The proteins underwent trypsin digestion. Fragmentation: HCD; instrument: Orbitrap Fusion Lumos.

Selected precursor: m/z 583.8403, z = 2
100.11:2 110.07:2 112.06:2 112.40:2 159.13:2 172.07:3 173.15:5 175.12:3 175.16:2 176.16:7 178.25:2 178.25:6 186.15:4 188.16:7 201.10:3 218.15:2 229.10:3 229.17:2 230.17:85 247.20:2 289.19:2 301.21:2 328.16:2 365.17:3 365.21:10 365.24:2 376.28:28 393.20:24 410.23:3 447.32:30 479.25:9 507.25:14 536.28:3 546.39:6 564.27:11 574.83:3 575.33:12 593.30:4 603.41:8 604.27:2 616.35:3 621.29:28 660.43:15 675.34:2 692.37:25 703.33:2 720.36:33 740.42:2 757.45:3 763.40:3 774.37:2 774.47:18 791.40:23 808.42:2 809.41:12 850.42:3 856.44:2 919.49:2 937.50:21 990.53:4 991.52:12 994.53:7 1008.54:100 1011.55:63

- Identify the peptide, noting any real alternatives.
  [TMT6plex]-M[Dioxidation]NGGVAK[TMT6plex]
Probability correct: 0.90

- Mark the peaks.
  229.10: int NGG, 230.17: tag ion, 328.16: int NGGV, 365.21: a1+, 376.28: y1+, 393.20: b1+, 447.32: y2+, 479.25: a2+, 507.25: b2+, 536.28: a3+, 546.39: y3+, 564.27: b3+, 574.83: parent-H2O++, 575.33: parent-NH3++, 593.30: a4+, 603.41: y4+, 604.27: b4-NH3+, 621.29: b4+, 660.43: y5+, 692.37: a5+, 703.33: b5-NH3+, 720.36: b5+, 757.45: y6-NH3+, 763.40: a6+, 774.37: b6-NH3+, 774.47: y6+, 791.40: b6+

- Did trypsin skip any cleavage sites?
  None present.